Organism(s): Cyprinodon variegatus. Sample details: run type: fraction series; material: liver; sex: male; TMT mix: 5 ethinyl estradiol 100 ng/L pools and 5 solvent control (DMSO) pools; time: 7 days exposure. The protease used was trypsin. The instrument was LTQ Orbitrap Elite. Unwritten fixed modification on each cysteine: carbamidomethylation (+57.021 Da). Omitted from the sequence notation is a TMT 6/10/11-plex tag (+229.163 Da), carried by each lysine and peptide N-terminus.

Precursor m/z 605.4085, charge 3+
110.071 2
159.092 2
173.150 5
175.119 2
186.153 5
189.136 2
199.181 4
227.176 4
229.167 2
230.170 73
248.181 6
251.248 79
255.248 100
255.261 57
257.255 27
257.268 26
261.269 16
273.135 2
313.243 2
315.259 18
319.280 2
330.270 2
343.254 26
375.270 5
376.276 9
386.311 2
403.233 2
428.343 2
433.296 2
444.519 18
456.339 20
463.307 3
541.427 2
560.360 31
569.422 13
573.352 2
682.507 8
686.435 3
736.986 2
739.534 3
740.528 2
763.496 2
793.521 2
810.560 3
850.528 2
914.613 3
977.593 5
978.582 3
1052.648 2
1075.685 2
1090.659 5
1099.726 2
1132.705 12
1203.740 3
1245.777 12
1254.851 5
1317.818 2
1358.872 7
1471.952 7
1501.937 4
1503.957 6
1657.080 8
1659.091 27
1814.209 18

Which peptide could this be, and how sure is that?
IIILGASKPSK - 99%

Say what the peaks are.
230.17  whole tag
315.26  a1
343.25  b1
376.28  y1
428.34  a2
456.34  b2
463.31  y2
541.43  a3
560.36  y3
569.42  b3
573.35  int. GASK
682.51  b4
739.53  b5
810.56  b6
1075.69  y6
1132.71  y7
1254.85  b8
1358.87  y9
1471.95  y10
1814.21  precursor

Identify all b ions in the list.
b1, b2, b3, b4, b5, b6 and b8.